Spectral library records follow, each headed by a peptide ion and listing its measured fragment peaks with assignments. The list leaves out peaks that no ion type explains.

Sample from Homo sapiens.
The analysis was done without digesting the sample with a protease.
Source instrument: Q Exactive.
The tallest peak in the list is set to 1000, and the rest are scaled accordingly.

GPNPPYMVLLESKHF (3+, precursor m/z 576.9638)
	1460.76/1000 <y12>
	1363.72/305 <y11>
	136.08/250 <imm(Y)>
	303.14/245 <y2>
	127.09/179 <a2>
	760.40/159 <y6>
	873.49/154 <y7>
	212.10/139 <internal PN>
	155.08/126 <b2>
	647.32/124 <y5>
	120.08/118 <imm(F)>
	518.27/81 <y4>
	701.37/69 <internal PPYMVL>
	252.10/68 <b3-NH3>
	757.33/66 <b7>
	261.12/60 <internal PY>
	972.55/59 <y8>
	1266.66/48 <y10>
	629.31/41 <y5-H2O>
	233.13/41 <internal PY-CO>
	184.11/39 <internal PN-CO>
ID confidence: secure